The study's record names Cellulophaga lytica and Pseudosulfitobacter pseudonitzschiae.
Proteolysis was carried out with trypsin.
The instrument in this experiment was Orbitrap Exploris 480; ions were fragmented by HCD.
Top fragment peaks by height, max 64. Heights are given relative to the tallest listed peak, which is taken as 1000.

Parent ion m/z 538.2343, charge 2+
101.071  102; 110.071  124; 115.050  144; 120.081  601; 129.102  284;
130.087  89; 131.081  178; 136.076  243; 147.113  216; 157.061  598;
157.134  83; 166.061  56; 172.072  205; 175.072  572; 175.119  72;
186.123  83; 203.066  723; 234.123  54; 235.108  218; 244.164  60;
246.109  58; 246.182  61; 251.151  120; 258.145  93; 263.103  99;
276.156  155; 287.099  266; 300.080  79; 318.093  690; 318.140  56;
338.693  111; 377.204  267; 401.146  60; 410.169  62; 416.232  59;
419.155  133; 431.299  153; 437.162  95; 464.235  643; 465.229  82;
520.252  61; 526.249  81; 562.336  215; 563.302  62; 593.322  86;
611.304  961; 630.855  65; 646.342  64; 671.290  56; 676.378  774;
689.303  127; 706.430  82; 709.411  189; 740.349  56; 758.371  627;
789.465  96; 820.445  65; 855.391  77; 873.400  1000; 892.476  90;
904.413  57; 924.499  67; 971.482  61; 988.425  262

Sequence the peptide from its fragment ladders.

The precursor sits at m/z 538.2343 with charge 2+, so the neutral mass is 1074.454 Da.

y ladder, starting at 19.018 for water plus a proton, read from the C-terminus:
y1 147.113: +128.095 = K
y2 276.156: +129.043 = E
y3 377.204: +101.048 = T
y4 464.235: +87.031 = S
y5 611.304: +147.069 = F
y6 758.371: +147.067 = F
y7 873.400: +115.029 = D
y8 988.425: +115.025 = D
Between the last y ion and the whole peptide (MH+): 87.04 = S

In the b series, reading runs from the N-terminus and begins at a proton (1.007):
b2 203.066: +202.059 = a gap that may be A + M, or C + V, or D + S (this step gives no order)
b3 318.093: +115.027 = D

The matched sequence, SDDFFSTEK, has a theoretical mass of 1074.451 Da.

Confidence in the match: 0.99
Fragment annotation: imm(F) (120.081), y1-H2O (129.102), y1-NH3 (130.087), y1 (147.113), a2 (175.072), b2 (203.066), internal FS (235.108), y2-H2O (258.145), internal DF (263.103), y2 (276.156), b3-H2O (300.080), b3 (318.093), y3 (377.204), internal DFF (410.169), y4 (464.235), y5 (611.304), y6 (758.371), y7-H2O (855.391), y7 (873.400), y8 (988.425)
Apparently also in the isolation window: LHGMSYSQFMGKVK/3 at m/z 538.27, with y2 (246.182), b2 (251.151), y4 (431.299), y5 (562.336), y6 (709.411), y8 (924.499)